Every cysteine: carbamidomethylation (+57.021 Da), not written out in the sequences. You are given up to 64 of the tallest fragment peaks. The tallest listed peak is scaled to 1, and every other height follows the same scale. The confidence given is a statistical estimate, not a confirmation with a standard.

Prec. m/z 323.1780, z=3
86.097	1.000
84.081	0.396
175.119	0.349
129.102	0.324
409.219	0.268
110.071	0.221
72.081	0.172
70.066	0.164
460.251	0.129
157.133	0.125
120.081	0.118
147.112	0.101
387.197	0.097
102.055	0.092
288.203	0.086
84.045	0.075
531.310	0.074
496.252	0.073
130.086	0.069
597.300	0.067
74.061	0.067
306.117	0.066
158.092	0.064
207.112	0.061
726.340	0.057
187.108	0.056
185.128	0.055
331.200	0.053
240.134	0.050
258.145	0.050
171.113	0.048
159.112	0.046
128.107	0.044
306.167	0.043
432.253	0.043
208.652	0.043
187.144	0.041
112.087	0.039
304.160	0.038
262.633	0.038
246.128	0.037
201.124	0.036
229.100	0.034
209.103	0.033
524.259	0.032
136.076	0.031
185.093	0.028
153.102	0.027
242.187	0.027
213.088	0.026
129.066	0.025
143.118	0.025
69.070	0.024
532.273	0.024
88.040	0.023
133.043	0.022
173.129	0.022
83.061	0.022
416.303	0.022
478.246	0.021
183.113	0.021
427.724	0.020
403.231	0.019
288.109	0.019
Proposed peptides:
1. LKETSSFR, 0.99
Modifications: none; Chemical formula: C42H70N12O14; Calculated mass: 966.5134 Da; Mass error: -1.3 ppm; Explained intensity: 49%; Cleavages seen: 6 of 7; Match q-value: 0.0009; From protein: Microtubule-actin cross-linking factor 1, isoforms 1/2/3/4 (Macf1, Q9QXZ0); Residues whose order the peaks leave open: S6-F7
Peaks accounted for: 74.06: T immonium; 84.05: E-H2O immonium; 84.08: K-NH3 immonium; 86.10: L/I immonium; 102.06: E immonium; 112.09: R-NH3 immonium; 120.08: F immonium; 158.09: y1-NH3; 175.12: y1; 242.19: b2; 409.22: y3; 427.72: y7(2+); 478.25: y4-H2O; 496.25: y4; 597.30: y5; 726.34: y6

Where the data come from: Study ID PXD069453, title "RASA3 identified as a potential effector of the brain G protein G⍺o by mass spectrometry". The sample originates from Mus musculus. Sample details: material: whole brain lysate immunoprecipitate; treatment: control IgG IP; extract: gel plug in-gel tryptic digest. Proteins were cut into peptides with trypsin. Fragmentation: HCD; instrument: Q Exactive Plus.